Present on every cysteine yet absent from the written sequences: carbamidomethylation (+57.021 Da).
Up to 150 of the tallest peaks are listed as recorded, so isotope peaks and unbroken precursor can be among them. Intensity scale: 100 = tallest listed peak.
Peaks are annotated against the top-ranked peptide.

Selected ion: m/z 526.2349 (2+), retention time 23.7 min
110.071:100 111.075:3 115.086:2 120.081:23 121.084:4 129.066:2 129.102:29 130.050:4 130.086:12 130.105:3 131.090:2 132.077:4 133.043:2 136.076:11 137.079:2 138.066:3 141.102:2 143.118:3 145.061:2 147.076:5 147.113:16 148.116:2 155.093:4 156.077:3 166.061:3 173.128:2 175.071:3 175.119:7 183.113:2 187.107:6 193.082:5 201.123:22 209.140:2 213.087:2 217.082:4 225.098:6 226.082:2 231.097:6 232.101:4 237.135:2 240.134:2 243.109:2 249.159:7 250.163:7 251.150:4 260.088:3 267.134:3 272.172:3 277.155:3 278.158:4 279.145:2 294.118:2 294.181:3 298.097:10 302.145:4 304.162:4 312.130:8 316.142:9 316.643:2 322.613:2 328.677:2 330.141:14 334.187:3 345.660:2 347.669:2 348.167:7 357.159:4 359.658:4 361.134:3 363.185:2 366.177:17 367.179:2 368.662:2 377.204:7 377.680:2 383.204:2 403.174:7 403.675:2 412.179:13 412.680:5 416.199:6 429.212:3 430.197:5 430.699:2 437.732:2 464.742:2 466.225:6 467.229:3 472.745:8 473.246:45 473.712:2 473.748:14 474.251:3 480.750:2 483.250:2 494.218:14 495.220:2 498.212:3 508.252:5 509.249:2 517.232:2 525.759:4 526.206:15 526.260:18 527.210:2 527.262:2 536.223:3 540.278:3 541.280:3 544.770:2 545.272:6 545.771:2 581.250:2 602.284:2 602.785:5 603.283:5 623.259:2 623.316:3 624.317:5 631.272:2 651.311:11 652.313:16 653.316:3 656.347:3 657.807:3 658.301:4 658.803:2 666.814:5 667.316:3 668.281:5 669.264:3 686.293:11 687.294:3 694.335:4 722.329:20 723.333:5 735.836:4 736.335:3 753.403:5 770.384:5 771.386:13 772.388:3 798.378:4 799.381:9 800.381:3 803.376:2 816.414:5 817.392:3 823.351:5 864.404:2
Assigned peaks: [(193.082, "y2"), (330.141, "y3"), (429.212, "y4"), (686.293, "y6"), (823.351, "y7"), (412.179, "y7 2+"), (366.177, "b3"), (623.259, "b5"), (312.130, "b5 2+"), (722.329, "b6"), (430.197, "b7 2+"), (473.712, "b8 2+"), (175.071, "y2-H2O"), (508.252, "y5-H2O"), (668.281, "y6-H2O"), (403.174, "y7-H2O 2+"), (348.167, "b3-H2O"), (201.123, "a2"), (694.335, "a6"), (517.232, "precursor-H2O 2+"), (334.187, "internal PVH"), (357.159, "internal CPV"), (494.218, "internal HCPV"), (110.071, "imm. H"), (133.043, "imm. C(cam)"), (111.075, "imm. H 13C"), (367.179, "b3 13C"), (403.675, "y7-H2O 2+ 13C"), (412.680, "y7 2+ 13C"), (430.699, "b7 2+ 13C"), (495.220, "internal HCPV 13C"), (687.294, "y6 13C"), (723.333, "b6 13C")]
Match: DIHCPVHSS (very high, 98%)
Modifications: only the fixed ones; Error: -0.0 ppm; Protein match: RP1 like 1 (RP1L1, E1BN32); Taxon: Bos taurus

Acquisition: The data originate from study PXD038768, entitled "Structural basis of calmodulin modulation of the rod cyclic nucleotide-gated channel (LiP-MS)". Derived from Bos taurus. Experimental condition: material: rod outer segment membranes. enzyme=trypsin. Run on Orbitrap Exploris 480, fragmented with HCD.